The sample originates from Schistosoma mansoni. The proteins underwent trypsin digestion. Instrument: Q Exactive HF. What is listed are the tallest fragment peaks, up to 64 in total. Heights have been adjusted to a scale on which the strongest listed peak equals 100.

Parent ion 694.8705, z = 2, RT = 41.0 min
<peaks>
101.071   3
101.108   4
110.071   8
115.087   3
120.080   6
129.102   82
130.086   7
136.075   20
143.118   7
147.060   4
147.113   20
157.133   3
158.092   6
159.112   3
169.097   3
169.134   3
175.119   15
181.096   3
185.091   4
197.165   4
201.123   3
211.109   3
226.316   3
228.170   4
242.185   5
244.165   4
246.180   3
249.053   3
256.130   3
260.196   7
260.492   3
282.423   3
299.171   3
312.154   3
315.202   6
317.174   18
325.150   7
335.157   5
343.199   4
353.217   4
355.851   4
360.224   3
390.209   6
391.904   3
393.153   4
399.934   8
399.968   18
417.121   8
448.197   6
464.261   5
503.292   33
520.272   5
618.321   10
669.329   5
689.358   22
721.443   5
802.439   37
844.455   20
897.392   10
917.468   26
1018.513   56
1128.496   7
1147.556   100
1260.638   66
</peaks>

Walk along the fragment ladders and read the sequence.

Precursor m/z 694.8705 at 2+ works out to 1387.726 Da neutral mass.

Take water plus a proton (19.018) as the start and read the y series from the C-terminus:
y1 175.119: +156.101 = R
y3 390.209: +215.090 = a gap that fits N + T, or Q + S (order open)
y4 503.292: +113.083 = L/I
y5 618.321: +115.029 = D
y6 689.358: +71.037 = A
y7 802.439: +113.081 = L/I
y8 917.468: +115.029 = D
y9 1018.513: +101.045 = T
y10 1147.556: +129.043 = E
y11 1260.638: +113.082 = L/I
Subtracting the last y ion from MH+: 128.10 = K

So far the sequence reads KLETDLADL[215.090]R, with masses in place of the unread parts. I and L are not distinguished.

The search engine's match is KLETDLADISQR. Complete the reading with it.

Gap 215.090 -> SQ (215.091)
Peptide mass: 1387.731 Da (calculated).

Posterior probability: 0.99
Assigned peaks: immonium Q at 101.071, a1 at 101.108, y1-NH3 at 158.092, y1 at 175.119, internal IS at 201.123, b2 at 242.185, b3-H2O at 353.217, y3 at 390.209, y4 at 503.292, y5 at 618.321, y6 at 689.358, y7 at 802.439, y8 at 917.468, y9 at 1018.513, y10 at 1147.556, y11 at 1260.638